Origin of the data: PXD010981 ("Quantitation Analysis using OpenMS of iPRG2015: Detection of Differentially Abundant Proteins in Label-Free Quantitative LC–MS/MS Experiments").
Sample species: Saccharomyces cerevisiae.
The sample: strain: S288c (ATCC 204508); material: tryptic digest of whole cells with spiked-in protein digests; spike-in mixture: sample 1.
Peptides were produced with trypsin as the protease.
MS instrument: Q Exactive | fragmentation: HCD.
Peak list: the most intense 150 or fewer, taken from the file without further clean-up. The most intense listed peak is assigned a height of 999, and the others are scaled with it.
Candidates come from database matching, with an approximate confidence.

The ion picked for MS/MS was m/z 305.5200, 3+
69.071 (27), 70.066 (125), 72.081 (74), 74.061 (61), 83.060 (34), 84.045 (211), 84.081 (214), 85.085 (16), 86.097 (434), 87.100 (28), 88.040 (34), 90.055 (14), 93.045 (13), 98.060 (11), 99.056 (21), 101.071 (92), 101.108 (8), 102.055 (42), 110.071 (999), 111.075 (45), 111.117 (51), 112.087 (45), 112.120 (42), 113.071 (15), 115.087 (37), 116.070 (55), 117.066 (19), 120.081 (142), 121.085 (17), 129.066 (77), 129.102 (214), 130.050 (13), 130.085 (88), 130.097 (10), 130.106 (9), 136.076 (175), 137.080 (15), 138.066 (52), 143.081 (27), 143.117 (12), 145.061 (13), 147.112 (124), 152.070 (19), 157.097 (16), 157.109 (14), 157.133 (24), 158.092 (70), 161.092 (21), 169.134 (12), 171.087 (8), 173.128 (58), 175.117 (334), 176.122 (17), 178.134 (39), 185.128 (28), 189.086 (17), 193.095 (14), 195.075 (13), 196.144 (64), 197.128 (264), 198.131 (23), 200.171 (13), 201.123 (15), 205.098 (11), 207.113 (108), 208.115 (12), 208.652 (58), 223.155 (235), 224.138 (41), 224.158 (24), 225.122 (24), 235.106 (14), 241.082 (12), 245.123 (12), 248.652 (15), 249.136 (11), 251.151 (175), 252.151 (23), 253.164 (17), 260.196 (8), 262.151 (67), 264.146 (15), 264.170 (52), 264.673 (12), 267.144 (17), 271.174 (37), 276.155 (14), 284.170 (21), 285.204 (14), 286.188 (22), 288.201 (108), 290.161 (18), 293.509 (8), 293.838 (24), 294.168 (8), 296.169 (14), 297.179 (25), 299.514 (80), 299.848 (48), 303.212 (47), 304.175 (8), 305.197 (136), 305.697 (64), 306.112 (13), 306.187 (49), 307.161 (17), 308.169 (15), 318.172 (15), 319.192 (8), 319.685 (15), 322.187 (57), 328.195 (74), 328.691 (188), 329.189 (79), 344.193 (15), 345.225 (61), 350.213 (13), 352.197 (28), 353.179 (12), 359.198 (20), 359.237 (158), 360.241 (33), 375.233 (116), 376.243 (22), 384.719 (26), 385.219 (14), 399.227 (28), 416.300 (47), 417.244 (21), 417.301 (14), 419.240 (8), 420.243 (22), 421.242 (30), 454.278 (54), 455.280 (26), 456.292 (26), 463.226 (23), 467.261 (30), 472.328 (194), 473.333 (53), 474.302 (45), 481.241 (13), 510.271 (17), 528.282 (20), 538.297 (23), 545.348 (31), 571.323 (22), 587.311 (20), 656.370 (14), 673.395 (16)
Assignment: QIQELRK
Match confidence: probable
Mods: none
Formula: C39H71N13O12
Precursor error: +4.0 ppm
Matched intensity: 30%
Cleavages seen: 5 of 6
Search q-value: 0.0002
Observed mass: 913.538 Da
Stretches of unproven order: Q1-I2
Matched peaks:
147.112	y1
74.061	y1++
303.212	y2
416.300	y3
208.652	y3++
545.348	y4
673.395	y5
384.719	b6++
129.102	y1-H2O
130.085	y1-NH3
285.204	y2-H2O
286.188	y2-NH3
264.170	y4-H2O++
656.370	y5-NH3
328.195	y5-H2O++
328.691	y5-NH3++
224.138	b2-H2O
225.122	b2-NH3
352.197	b3-H2O
353.179	b3-NH3
481.241	b4-H2O
101.071	a1
299.514	precursor-H2O+++
84.045	imm(E-H2O)
84.081	imm(K-NH3)
86.097	imm(L/I)
101.108	imm(K)
102.055	imm(E)
112.087	imm(R-NH3)
85.085	imm(K-NH3) isotope
87.100	imm(L/I) isotope
264.673	y4-H2O++ isotope
299.848	precursor-H2O+++ isotope
329.189	y5-NH3++ isotope
385.219	b6++ isotope
417.301	y3 isotope